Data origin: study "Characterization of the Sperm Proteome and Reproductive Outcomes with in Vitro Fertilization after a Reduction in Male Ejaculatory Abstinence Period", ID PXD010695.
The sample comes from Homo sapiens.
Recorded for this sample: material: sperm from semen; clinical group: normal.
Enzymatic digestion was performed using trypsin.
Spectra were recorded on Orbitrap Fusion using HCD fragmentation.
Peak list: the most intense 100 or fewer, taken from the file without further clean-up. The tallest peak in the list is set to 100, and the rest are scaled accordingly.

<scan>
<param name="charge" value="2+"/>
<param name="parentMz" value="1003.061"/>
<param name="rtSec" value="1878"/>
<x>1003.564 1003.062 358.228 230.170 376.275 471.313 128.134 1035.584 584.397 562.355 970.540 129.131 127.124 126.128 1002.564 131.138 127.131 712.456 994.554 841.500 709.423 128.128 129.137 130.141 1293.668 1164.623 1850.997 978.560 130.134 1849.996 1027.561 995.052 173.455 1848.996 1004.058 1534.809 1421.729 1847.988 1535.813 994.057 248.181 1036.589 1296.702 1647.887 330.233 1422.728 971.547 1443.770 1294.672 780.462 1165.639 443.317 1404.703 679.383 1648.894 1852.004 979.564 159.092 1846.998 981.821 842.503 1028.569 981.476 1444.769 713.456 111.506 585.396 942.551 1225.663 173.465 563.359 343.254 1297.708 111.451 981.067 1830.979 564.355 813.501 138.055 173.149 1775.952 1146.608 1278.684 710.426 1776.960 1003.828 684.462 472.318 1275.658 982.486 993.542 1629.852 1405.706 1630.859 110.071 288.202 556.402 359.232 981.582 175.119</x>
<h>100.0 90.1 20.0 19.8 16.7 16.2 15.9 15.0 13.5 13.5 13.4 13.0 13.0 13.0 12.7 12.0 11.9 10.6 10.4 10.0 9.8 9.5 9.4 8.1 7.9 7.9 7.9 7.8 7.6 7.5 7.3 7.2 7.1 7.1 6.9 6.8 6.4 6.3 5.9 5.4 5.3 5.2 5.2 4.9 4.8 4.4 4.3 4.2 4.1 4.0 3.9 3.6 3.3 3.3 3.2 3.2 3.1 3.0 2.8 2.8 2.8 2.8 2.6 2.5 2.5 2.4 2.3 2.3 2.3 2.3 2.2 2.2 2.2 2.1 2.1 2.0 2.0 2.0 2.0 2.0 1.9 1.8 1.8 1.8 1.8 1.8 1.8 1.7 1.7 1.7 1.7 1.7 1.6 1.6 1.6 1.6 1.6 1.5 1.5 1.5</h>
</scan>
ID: (+229.16)-QILQEEGPTAFWK(+229.16)
Certainty: 99%
Elemental formula: C88[13C]8H147N19[15N]2O25 | Calculated monoisotopic mass: 2004.1086 Da | Bonds covered: 11 of 12 | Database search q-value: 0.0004 | Protein: Mitochondrial thiamine pyrophosphate carrier (SLC25A19, Q9HC21) | Location: 68-80 | Species: Homo sapiens | Neutral mass: 2004.107 Da | Order not fixed by the main ion series: P8-T9
Fragment ions:
m/z 376.275: y1
m/z 562.355: y2
m/z 709.423: y3
m/z 780.462: y4
m/z 978.560: y6
m/z 1035.584: y7
m/z 1164.623: y8
m/z 1293.668: y9
m/z 1421.729: y10
m/z 1534.809: y11
m/z 1647.887: y12
m/z 358.228: b1
m/z 471.313: b2
m/z 584.397: b3
m/z 712.456: b4
m/z 841.500: b5
m/z 970.540: b6
m/z 1027.561: b7
m/z 1225.663: b9
m/z 1296.702: b10
m/z 1443.770: b11
m/z 1629.852: b12
m/z 1146.608: y8-H2O
m/z 1275.658: y9-H2O
m/z 1404.703: y10-NH3
m/z 1278.684: b10-H2O
m/z 330.233: a1
m/z 443.317: a2
m/z 556.402: a3
m/z 684.462: a4
m/z 813.501: a5
m/z 942.551: a6
m/z 994.057: precursor-H2O++
m/z 994.554: precursor-NH3++
m/z 1003.062: precursor++
m/z 159.092: W immonium
m/z 230.170: tag ion
m/z 126.128: tag reporter
m/z 127.124: tag reporter
m/z 127.131: tag reporter
m/z 128.128: tag reporter
m/z 128.134: tag reporter
m/z 129.131: tag reporter
m/z 129.137: tag reporter
m/z 130.134: tag reporter
m/z 130.141: tag reporter
m/z 131.138: tag reporter
m/z 359.232: b1 M+1
m/z 472.318: b2 M+1
m/z 563.359: y2 M+1
m/z 585.396: b3 M+1
m/z 710.426: y3 M+1
m/z 713.456: b4 M+1
m/z 842.503: b5 M+1
m/z 971.547: b6 M+1
m/z 979.564: y6 M+1
m/z 995.052: precursor-NH3++ M+1
m/z 1003.564: precursor++ M+1
m/z 1004.058: precursor++ M+2
m/z 1028.569: b7 M+1
m/z 1036.589: y7 M+1
m/z 1294.672: y9 M+1
m/z 1297.708: b10 M+1
m/z 1405.706: y10-NH3 M+1
m/z 1422.728: y10 M+1
m/z 1444.769: b11 M+1
m/z 1535.813: y11 M+1
m/z 1630.859: b12 M+1
m/z 1648.894: y12 M+1